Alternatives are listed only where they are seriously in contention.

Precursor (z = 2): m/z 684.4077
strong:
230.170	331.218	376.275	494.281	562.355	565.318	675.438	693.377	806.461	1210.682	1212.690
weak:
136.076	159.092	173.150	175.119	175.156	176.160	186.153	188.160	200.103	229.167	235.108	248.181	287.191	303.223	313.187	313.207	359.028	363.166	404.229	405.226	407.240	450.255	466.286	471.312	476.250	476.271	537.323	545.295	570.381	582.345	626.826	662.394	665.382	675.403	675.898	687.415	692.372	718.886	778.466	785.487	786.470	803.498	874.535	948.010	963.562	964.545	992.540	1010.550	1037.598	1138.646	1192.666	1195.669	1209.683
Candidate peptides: {"(tmt)-TYAQIWK(tmt)": "99%"}
Molecular formula: C60[13C]8H104N12[15N]2O15 | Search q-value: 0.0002 | Source protein: RE14195p (Dmel\CG6225, Q9VG44) | Neutral mass: 1366.801 Da
Fragment assignments: y1 = 376.275 | y2 = 562.355 | y3 = 675.438 | y4 = 803.498 | y5 = 874.535 | y6 = 1037.598 | b1 = 331.218 | b2 = 494.281 | b3 = 565.318 | b4 = 693.377 | b5 = 806.461 | b6 = 992.540 | y4-18 = 785.487 | y4-17 = 786.470 | b2-18 = 476.271 | a1 = 303.223 | a2 = 466.286 | a3 = 537.323 | a4 = 665.382 | a5 = 778.466 | a6 = 964.545 | prec-18^2+ = 675.403 | prec-17^2+ = 675.898 | internal-AQ = 200.103 | internal-YA = 235.108 | internal-AQI = 313.187 | internal-YAQ = 363.166 | internal-YAQI = 476.250 | immonium Y = 136.076 | immonium W = 159.092 | whole tag = 230.170

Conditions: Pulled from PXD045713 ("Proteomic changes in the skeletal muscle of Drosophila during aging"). This sample is of Drosophila melanogaster origin. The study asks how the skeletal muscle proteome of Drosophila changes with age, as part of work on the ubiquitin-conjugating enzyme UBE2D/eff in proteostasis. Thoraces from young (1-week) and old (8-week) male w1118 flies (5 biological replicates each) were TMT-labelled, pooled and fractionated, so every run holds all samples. Sample details: run type: fraction series; strain: w1118; material: thorax (skeletal muscle), male; mixed conditions: age 1 week and 8 weeks; fraction: 9. Digestion was done with trypsin. Run on Orbitrap Fusion, fragmented with HCD.